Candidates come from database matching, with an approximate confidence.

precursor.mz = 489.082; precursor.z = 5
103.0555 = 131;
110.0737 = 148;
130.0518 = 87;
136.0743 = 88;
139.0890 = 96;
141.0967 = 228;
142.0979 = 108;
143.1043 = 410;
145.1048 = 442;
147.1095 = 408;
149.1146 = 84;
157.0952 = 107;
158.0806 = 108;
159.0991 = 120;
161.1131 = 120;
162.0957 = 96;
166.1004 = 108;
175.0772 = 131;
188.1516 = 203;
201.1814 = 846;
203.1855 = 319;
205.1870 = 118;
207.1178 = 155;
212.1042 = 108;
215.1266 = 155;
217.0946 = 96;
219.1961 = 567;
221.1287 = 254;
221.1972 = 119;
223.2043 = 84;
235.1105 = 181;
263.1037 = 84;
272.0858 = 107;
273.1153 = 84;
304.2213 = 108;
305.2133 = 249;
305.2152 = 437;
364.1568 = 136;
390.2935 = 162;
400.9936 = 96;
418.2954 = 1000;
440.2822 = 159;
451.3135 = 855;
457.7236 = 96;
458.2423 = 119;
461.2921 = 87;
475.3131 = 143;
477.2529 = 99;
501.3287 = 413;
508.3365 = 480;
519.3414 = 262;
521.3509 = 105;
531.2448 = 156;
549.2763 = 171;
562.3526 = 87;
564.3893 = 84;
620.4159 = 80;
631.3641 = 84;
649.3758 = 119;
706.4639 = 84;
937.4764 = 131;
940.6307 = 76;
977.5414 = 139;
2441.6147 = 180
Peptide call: (itraq8)-LTFDSSFSPNTGK(itraq8)K(itraq8)
Confidence: fairly high
PTMs: an iTRAQ 8-plex tag on the N-terminus, an iTRAQ 8-plex tag on K13 and an iTRAQ 8-plex tag on K14
Formula: C89[13C]21H177N26[15N]3O32
Intensity explained: 26%
Backbone bonds with an ion: 5 of 13
Organism: Homo sapiens
Precursor neutral mass: 2440.374 Da
Fragment ions:
103.0555 = 131 "?";
110.0737 = 148 "?";
130.0518 = 87 "?";
136.0743 = 88 "?";
139.0890 = 96 "?";
141.0967 = 228 "?";
142.0979 = 108 "?";
143.1043 = 410 "?";
145.1048 = 442 "?";
147.1095 = 408 "?";
149.1146 = 84 "?";
157.0952 = 107 "?";
158.0806 = 108 "?";
159.0991 = 120 "?";
161.1131 = 120 "?";
162.0957 = 96 "?";
166.1004 = 108 "?";
175.0772 = 131 "?";
188.1516 = 203 "?";
201.1814 = 846 "?";
203.1855 = 319 "?";
205.1870 = 118 "?";
207.1178 = 155 "?";
212.1042 = 108 "?";
215.1266 = 155 "?";
217.0946 = 96 "?";
219.1961 = 567 "?";
221.1287 = 254 "?";
221.1972 = 119 "?";
223.2043 = 84 "?";
235.1105 = 181 "?";
263.1037 = 84 "?";
272.0858 = 107 "?";
273.1153 = 84 "int. NTG";
304.2213 = 108 "?";
305.2133 = 249 "whole tag";
305.2152 = 437 "?";
364.1568 = 136 "?";
390.2935 = 162 "a1";
400.9936 = 96 "?";
418.2954 = 1000 "b1";
440.2822 = 159 "?";
451.3135 = 855 "y1";
457.7236 = 96 "?";
458.2423 = 119 "?";
461.2921 = 87 "?";
475.3131 = 143 "?";
477.2529 = 99 "?";
501.3287 = 413 "b2-H2O";
508.3365 = 480 "?";
519.3414 = 262 "b2";
521.3509 = 105 "y4++";
531.2448 = 156 "?";
549.2763 = 171 "?";
562.3526 = 87 "?";
564.3893 = 84 "?";
620.4159 = 80 "?";
631.3641 = 84 "?";
649.3758 = 119 "?";
706.4639 = 84 "?";
937.4764 = 131 "b6-H2O";
940.6307 = 76 "y3";
977.5414 = 139 "?";
2441.6147 = 180 "?"

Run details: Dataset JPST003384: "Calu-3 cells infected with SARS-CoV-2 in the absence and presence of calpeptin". The sample was sourced from Homo sapiens. Enzymatic digestion was performed using trypsin. Which instrument? TripleTOF 5600.